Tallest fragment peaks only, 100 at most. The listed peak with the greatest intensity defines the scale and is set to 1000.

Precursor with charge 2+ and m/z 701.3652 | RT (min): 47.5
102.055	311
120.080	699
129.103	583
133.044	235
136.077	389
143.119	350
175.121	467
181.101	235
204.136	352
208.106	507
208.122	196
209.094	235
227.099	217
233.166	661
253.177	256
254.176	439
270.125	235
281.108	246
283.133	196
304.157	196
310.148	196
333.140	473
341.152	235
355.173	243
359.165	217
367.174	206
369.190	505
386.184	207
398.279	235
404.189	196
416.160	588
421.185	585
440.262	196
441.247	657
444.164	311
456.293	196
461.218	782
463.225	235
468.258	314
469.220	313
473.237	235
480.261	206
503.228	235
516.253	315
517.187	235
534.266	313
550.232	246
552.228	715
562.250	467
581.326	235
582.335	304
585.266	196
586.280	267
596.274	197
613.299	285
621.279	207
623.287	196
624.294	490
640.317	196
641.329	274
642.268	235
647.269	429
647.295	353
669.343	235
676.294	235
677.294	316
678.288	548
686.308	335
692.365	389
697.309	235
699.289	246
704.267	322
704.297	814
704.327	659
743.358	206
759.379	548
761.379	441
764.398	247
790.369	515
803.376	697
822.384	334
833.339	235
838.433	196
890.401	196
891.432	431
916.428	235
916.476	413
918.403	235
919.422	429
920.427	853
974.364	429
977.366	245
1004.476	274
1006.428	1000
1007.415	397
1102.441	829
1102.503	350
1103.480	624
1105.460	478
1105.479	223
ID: QPFILVGPEGC(+57.02)GK (confidence 99%)
Modified residues: carbamidomethylation on C11
Chemical formula: C63H100N16O18S
Precursor error: +2.6 ppm
Bond coverage: 6 of 12
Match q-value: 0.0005
Protein match: Cytoplasmic dynein 2 heavy chain 1 (Dync2h1, Q45VK7)
Taxon: Mus musculus
Observed mass: 1400.716 Da
Peak identities: y2 at 204.14, y4 at 421.19, y5 at 550.23, y6 at 647.27, y7 at 704.30, y8 at 803.38, y1-H2O at 129.10, b2-H2O at 208.11, b2-NH3 at 209.09, b3-H2O at 355.17, b4-H2O at 468.26, b5-NH3 at 582.34, parent-H2O^2 at 692.37, E immonium at 102.06, F immonium at 120.08, C(cam) immonium at 133.04

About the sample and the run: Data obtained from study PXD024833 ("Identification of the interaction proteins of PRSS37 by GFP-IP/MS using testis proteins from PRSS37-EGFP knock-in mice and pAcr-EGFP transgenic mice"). Taxon: Mus musculus. Recorded for this sample: material: testis; genotype: PRSS37-EGFP knock-in heterozygous; extract: anti-GFP immunoprecipitation. The protein sample was treated with trypsin for digestion. Instrument for these spectra: TripleTOF 5600.